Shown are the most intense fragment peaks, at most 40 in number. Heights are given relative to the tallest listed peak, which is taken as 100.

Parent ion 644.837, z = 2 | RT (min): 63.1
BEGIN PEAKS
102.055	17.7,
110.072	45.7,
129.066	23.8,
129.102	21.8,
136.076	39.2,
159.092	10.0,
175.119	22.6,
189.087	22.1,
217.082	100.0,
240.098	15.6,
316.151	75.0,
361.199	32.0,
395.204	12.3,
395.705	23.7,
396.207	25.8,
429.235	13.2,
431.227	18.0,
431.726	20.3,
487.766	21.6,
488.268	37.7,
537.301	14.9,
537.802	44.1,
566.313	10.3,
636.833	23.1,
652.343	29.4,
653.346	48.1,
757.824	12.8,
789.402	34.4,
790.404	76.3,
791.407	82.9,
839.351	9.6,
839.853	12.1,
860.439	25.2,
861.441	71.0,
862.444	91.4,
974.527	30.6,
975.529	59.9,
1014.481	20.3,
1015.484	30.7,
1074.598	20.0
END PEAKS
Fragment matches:
| m/z | ion |
|---|---|
| 175.119 | y1 |
| 652.343 | y5 |
| 789.402 | y6 |
| 395.204 | y6^2+ |
| 860.439 | y7 |
| 217.082 | b2 |
| 316.151 | b3 |
| 429.235 | b4 |
| 189.087 | a2 |
| 102.055 | imm E |
| 110.072 | imm H |
| 136.076 | imm Y |
What it could be:
#1 SEVLAHSYNLR, probability 0.99
Calculated mass: 1287.6571 Da | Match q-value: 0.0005 | Measured neutral mass: 1287.659 Da | Cleavage: one end was not made by the enzyme | Residues whose order the peaks leave open: S1-E2, S7-L10

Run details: Conditions of this sample: material: tempeh; extract: SDS lysate, S-Trap tryptic peptides. Cleaved with trypsin. Fragment spectra were generated by HCD and measured on Orbitrap Exploris 480.